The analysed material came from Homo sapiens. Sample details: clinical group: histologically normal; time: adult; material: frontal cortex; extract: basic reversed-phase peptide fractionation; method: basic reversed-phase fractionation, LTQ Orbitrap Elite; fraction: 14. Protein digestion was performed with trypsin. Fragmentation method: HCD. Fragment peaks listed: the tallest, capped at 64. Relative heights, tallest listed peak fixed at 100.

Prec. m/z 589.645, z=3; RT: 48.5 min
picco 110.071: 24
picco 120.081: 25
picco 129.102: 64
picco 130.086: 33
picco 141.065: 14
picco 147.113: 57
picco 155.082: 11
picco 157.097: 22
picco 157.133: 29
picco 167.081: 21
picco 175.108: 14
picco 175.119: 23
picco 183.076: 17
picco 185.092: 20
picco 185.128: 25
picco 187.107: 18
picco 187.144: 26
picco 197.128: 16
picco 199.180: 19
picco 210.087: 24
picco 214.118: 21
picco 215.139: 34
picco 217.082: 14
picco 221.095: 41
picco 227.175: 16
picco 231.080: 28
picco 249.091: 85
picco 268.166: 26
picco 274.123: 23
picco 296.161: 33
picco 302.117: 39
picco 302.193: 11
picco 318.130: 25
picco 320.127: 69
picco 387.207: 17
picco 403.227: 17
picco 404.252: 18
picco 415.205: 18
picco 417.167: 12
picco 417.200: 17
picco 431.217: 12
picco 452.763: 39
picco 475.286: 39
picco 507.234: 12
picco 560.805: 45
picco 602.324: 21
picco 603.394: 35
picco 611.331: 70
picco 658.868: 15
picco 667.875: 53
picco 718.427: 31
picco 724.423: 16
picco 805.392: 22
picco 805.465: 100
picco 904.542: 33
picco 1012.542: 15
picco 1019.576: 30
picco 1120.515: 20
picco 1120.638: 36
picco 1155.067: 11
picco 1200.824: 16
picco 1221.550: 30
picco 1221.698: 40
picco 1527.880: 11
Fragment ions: {"129.102": "y1-H2O", "130.086": "y1-NH3", "147.113": "y1", "185.092": "b2-CH4SO", "221.095": "a2", "231.080": "b2-H2O", "249.091": "b2", "302.117": "b3-H2O", "302.193": "y6++", "318.130": "internal TTD", "320.127": "b3", "403.227": "y8++", "404.252": "y4", "415.205": "b4-H2O", "417.167": "internal DVSD", "417.200": "internal TTDV", "431.217": "internal LTTD", "452.763": "y9++", "475.286": "y5", "560.805": "y11++", "602.324": "y12-H2O++", "603.394": "y6", "611.331": "y12++", "658.868": "y13-H2O++"}
Possible identities: {"M(ox)TAILTTDVSDKAGSIK": "99%"}
Formula: C74H131N19O28S | Matched intensity: 46% | From protein: Ankyrin-2 (ANK2, Q01484) | Location: 1517-1533 | Taxon: Homo sapiens | Observed mass: 1765.913 Da | Order not fixed by the main ion series: M1-T2, T7-D8, S10-D11, G14-I16